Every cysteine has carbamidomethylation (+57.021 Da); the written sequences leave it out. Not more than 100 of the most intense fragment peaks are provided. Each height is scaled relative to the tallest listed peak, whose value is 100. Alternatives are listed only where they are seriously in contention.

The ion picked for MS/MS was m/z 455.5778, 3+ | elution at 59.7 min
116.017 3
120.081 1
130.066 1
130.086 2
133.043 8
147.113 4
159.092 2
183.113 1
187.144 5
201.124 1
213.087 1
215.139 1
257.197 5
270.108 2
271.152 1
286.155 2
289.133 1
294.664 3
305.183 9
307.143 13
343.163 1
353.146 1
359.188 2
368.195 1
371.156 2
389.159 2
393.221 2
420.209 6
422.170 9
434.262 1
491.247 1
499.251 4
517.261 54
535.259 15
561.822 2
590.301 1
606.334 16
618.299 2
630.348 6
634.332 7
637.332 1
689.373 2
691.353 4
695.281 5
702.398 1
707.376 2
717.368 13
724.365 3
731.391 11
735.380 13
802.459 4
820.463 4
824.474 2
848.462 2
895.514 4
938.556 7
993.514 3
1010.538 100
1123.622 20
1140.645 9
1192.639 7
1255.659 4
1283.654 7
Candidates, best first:
1) GGRYTVTLPDGTK	toss-up, 50%
2) GGRYTVTIPDGTK	toss-up, 50%
The sequence fits with Ile and with Leu.
Fragment annotation for the leading candidate:
130.086 y(1)-NH3+
147.113 y(1)+
270.108 internal PDG
271.152 b(3)+
305.183 y(3)+
359.188 b(7)-H2O++
368.195 b(7)++
371.156 internal PDGT
420.209 y(4)+
499.251 y(5)-H2O+
517.261 y(5)+
535.259 b(5)+
606.334 a(6)+
630.348 y(6)+
634.332 b(6)+
717.368 b(7)-H2O+
731.391 y(7)+
735.380 b(7)+
820.463 a(8)+
848.462 b(8)+
Likely interfering peptide: RLEARPTADLCIDCK (4+), giving y(2)+ 307.143, y(3)+ 422.170, y(5)+ 695.281, b(7)+ 824.474, b(8)+ 895.514, b(9)+ 1010.538, b(10)+ 1123.622, b(11)+ 1283.654

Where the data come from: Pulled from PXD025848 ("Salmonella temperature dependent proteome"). Sample source (organism): Salmonella enterica subsp. enterica serovar Typhimurium str. 14028S. Conditions of this sample: strain: 14028s (NCTC 12023); genotype: wild type; material: whole cell lysate; treatment: growth temperature 20 °C; medium: LB medium. The protease here was trypsin. These spectra were measured on Q Exactive.